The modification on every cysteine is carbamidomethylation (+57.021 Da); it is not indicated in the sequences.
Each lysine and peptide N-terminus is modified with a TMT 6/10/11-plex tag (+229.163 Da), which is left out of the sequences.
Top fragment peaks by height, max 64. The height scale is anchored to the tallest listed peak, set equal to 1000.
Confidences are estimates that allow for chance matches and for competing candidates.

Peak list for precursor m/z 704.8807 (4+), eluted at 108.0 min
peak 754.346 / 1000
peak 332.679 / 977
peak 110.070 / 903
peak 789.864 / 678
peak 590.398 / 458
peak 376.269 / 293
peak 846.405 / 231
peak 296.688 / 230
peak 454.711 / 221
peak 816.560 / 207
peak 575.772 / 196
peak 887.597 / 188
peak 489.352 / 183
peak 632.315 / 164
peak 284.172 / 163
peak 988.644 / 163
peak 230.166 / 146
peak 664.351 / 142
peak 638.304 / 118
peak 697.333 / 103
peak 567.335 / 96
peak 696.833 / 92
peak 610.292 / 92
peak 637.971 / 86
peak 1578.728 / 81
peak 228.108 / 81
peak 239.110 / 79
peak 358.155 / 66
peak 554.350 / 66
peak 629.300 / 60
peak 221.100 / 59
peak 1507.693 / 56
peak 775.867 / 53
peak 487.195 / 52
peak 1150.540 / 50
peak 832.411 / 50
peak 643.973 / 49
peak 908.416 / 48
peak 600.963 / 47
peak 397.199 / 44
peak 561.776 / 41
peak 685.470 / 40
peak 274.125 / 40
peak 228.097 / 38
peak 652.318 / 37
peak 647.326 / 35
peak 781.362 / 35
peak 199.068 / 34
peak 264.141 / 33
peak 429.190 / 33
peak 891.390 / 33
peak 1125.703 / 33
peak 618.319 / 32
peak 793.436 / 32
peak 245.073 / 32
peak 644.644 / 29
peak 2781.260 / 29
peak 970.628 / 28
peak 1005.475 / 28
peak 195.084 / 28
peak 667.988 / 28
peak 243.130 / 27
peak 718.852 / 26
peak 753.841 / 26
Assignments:
376.27: y1
489.35: y2
590.40: y3
816.56: y5
887.60: y6
988.64: y7
1125.70: y8
664.35: b3
332.68: b3 2+
397.20: b4 2+
908.42: b5
454.71: b5 2+
1150.54: b7
575.77: b7 2+
632.32: b8 2+
696.83: b9 2+
1507.69: b10
754.35: b10 2+
1578.73: b11
789.86: b11 2+
846.41: b12 2+
610.29: b13 3+
643.97: b14 3+
685.47: y4-H2O
970.63: y7-H2O
554.35: y8-H2O 2+
647.33: b3-NH3
891.39: b5-NH3
221.10: internal-HT-H2O
239.11: internal-HT
243.13: internal-LE
245.07: internal-N[Deamidated]E
358.16: internal-EDL
429.19: internal-LEDA
487.20: internal-EDLE
110.07: Imm-H
230.17: intact tag
697.33: b9 2+ iso1
Leading candidate: RYN[Deamidated]EDLELEDAIHTAILTLK (very strong)
Chemical formula: C120[13C]8H208N28[15N]2O40; Theoretical neutral mass: 2815.5373 Da; Precursor mass error: -15.5 ppm; Matched intensity: 83%; Backbone bonds with an ion: 15 of 19; Source protein: Proteasome subunit alpha type-2 (Psma2, P49722); Protein positions: 177-196; Order not shown by the fragments: R1-N3, L6-E7

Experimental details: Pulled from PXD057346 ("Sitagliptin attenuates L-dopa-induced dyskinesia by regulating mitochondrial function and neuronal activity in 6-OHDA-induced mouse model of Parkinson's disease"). The sample comes from Mus musculus. The study tests whether sitagliptin, an antidiabetic drug, reduces L-dopa-induced dyskinesia in a mouse model of Parkinson's disease made by unilateral 6-OHDA lesion. Lesioned mice received L-dopa with vehicle or with sitagliptin for 11 days, and striatal proteomes were compared by TMT 11-plex labelling with high-pH fractionation. The sample: run type: fraction series; material: striatum; mixed conditions: vehicle + L-dopa and sitagliptin + L-dopa; fraction: fraction 03. The sample was digested using trypsin. The instrument in this experiment was Orbitrap Exploris 240; ions were fragmented by HCD.